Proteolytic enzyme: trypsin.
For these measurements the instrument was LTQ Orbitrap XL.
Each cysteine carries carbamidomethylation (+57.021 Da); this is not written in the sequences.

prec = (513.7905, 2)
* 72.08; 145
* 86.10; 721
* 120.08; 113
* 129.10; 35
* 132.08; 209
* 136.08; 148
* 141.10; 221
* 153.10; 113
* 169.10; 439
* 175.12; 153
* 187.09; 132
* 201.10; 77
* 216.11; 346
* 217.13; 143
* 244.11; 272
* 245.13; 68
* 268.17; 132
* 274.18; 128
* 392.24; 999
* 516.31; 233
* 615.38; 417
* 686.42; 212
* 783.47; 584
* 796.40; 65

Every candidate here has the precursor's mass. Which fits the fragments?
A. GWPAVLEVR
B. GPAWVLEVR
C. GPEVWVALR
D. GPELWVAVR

It is A, GWPAVLEVR. Series b and y, matched ions: 8 for A, 4 for B, 1 for C and 2 for D.

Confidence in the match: near certain, 99%
Assignments: 392.24 y7++, 86.10 immonium L/I, 783.47 y7, 169.10 internal-PA, 615.38 y5, 216.11 a2, 244.11 b2, 516.31 y4, 141.10 internal-PA-CO, 686.42 y6, 175.12 y1, 72.08 immonium V, 268.17 internal-PAV, 274.18 y2